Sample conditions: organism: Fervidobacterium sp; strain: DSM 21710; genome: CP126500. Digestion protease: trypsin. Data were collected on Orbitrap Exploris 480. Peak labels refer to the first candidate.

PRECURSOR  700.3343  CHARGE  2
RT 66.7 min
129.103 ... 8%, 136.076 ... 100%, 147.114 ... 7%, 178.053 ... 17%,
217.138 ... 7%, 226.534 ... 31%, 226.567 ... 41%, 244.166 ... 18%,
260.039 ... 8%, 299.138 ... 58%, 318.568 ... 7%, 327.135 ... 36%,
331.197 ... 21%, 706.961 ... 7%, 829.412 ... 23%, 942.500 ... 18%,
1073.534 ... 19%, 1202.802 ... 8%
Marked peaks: 147.114 y1 +K, 244.166 y2 +P, 331.197 y3 +S, 829.412 y7, 942.500 y8 +L, 1073.534 y9 +M, 327.135 b2 +YY, 129.103 y1-H2O, 299.138 a2, 136.076 imm(Y)
Peptide call: YYMLYTAYSPK
Match confidence: secure
Could also be: nothing close
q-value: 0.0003